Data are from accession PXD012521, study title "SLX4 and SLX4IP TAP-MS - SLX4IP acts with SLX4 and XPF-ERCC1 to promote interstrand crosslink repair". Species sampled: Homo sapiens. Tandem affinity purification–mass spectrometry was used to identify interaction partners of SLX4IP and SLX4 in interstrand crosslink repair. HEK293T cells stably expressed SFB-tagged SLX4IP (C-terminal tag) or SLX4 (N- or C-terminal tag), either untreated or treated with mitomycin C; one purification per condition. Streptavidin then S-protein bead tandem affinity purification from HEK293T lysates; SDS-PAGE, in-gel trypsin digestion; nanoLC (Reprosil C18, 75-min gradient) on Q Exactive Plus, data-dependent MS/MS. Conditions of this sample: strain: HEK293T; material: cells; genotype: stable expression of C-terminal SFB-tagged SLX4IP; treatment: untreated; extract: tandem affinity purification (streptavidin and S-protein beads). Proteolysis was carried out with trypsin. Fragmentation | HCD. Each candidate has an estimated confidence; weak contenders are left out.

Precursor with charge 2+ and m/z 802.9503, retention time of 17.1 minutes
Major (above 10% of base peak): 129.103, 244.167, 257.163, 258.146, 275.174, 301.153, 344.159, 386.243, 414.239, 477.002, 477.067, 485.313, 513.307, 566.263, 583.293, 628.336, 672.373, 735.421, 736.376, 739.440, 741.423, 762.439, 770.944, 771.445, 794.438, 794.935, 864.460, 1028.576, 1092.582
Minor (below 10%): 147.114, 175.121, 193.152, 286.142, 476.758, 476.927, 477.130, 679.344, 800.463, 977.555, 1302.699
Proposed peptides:
#1 KGDIVDIKGM(+15.99)GTVQK 0.99
Modified residues: oxidation on M10; Calculated mass: 1603.8603 Da; Precursor error: +16.0 ppm; Share of listed intensity explained: 76%; Cleavages seen: 9 of 14; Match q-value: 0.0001; Protein match: Large ribosomal subunit protein eL21 (RPL21, P46778); Neutral mass: 1603.886 Da
Annotation: 129.10 (y1-H2O), 147.11 (y1), 257.16 (y2-H2O), 258.15 (y2-NH3), 275.17 (y2), 286.14 (int(GDI)), 301.15 (b3), 386.24 (a4), 414.24 (b4), 485.31 (a5), 513.31 (b5), 628.34 (b6), 672.37 (y7-CH4SO), 679.34 (y6), 736.38 (y7), 741.42 (b7), 770.94 (prec-CH4SO 2+), 771.45 (prec-CH4SO 2+ 13C), 794.44 (prec-NH3 2+), 794.94 (prec-NH3 2+ 13C), 864.46 (y8), 977.56 (y9), 1028.58 (y10-CH4SO), 1092.58 (y10)